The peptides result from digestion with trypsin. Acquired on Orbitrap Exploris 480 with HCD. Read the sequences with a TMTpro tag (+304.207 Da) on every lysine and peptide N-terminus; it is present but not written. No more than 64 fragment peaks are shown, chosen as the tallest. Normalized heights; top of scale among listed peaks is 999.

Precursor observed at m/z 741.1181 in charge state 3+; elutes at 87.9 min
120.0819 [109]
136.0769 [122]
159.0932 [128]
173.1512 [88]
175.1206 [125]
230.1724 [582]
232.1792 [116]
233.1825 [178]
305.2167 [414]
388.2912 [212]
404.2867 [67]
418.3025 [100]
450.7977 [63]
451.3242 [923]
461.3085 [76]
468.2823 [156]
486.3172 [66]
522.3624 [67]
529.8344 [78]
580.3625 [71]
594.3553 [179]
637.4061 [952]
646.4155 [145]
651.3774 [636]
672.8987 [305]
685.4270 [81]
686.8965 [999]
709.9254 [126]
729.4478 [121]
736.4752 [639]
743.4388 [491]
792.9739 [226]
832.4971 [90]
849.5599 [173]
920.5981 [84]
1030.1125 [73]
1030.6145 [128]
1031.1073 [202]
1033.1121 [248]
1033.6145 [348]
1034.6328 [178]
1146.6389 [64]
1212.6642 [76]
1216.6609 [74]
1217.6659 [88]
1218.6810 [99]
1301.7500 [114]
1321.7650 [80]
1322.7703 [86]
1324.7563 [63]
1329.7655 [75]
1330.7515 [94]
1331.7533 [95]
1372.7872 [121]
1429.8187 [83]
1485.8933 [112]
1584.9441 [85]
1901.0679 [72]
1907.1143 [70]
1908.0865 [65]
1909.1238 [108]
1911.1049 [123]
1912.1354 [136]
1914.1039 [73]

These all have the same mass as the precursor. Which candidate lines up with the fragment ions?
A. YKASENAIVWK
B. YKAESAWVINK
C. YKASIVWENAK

A; YKASENAIVWK.

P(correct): 0.99
Fragment matches:
686.8965	b7(2+)
637.4061	y2
451.3242	y1
736.4752	y3
651.3774	b6(2+)
743.4388	b8(2+)
305.2167	whole tag
792.9739	b9(2+)
594.3553	b5(2+)
1034.6328	y6
849.5599	y4
468.2823	b1
159.0932	immonium W
136.0769	immonium Y
1372.7872	b7
1301.7500	b6
1322.7703	y9 13C
1584.9441	b9
920.5981	y5
1321.7650	y9
529.8344	b4(2+)
486.3172	b3(2+)
450.7977	b2(2+)